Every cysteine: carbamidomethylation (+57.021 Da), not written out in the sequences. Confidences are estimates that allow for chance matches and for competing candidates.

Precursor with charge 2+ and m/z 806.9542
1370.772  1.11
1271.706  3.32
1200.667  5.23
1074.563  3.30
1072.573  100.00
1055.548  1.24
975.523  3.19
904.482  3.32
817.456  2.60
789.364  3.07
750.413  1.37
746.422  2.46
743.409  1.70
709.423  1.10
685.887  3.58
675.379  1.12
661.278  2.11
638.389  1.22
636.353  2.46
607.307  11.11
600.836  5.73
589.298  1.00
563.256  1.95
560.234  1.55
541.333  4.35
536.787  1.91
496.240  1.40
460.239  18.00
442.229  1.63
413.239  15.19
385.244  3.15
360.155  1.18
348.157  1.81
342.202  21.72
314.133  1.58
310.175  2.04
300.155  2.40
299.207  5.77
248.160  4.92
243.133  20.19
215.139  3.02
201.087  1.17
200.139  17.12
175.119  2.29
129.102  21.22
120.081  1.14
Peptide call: IEVAKPASAAATVTQR - 0.99
Mods: none | Molecular formula: C69H121N21O23 | Precursor mass error: -0.4 ppm | Explained intensity: 74% | Bonds covered: 11 of 15 | Neutral mass: 1611.894 Da | Residues the ladder does not order: A11-Q15
Matched peaks: 1072.573 y11, 342.202 b3, 243.133 b2, 200.139 int(AK), 413.239 b4, 299.207 int(VAK), 600.836 y12++, 1200.667 y12, 541.333 b5, 685.887 y14++, 1271.706 y13, 904.482 y9, 975.523 y10, 385.244 a4, 215.139 a2, 817.456 y8, 746.422 y7, 636.353 y13++, 300.155 int(EVA), 175.119 y1, 536.787 y11++, 750.413 y15++, 1055.548 y11-NH3, 638.389 b6, 675.379 y6, 1370.772 y14, 709.423 b7

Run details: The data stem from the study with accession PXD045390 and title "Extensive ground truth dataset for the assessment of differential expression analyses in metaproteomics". Digestion of the proteins employed trypsin. For these measurements the instrument was Orbitrap Exploris 480 and fragmentation was done by HCD.